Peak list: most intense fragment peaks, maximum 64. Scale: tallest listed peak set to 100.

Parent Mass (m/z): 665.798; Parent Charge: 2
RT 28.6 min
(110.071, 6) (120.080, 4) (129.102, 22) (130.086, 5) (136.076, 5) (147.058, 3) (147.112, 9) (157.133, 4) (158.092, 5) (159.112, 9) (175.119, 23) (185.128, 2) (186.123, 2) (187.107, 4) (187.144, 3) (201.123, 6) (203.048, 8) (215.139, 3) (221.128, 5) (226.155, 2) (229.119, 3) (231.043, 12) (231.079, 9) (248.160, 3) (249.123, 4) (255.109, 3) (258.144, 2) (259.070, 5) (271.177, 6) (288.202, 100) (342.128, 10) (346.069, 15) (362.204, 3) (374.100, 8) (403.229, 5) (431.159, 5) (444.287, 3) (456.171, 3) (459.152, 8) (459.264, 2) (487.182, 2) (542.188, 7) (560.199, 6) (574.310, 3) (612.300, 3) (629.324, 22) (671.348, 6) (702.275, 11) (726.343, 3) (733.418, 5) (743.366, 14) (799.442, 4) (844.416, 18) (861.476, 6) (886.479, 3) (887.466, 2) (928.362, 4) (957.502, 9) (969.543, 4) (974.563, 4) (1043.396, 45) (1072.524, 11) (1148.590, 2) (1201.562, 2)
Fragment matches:
ion	m/z
y1 +R	175.119
y2 +I	288.202
y3 +D	403.229
y5 +PE	629.324
y6 +N	743.366
y7 +T	844.416
y8 +L	957.502
y9 +D	1072.524
b2 +M(+15.99)E(-18.01)	259.070
b3 +D	374.100
b4 +L	487.182
b6 +TN	702.275
b8 +PE	928.362
b9 +D	1043.396
y1-NH3	158.092
y2-NH3	271.177
y5-NH3	612.300
y6-NH3	726.343
a2	231.079
internal-LT-CO	187.144
internal-DL-CO	201.123
internal-LT	215.139
internal-DL	229.119
internal-PED	342.128
internal-NPED	456.171
Best candidate: M(+15.99)E(-18.01)DLTNPEDIR
Conf.: very likely
Modifications: oxidation on M1 and dehydration on E2
Molecular formula: C54H87N15O22S
Theoretical neutral mass: 1329.5871 Da
Backbone bonds with an ion: 8 of 10
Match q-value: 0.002
Precursor neutral mass: 1329.581 Da
Order not fixed by the main ion series: M1-E2, P7-E8

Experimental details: Organism of origin: Homo sapiens. Cleavage enzyme: trypsin. Acquired on Orbitrap Exploris 480 with HCD.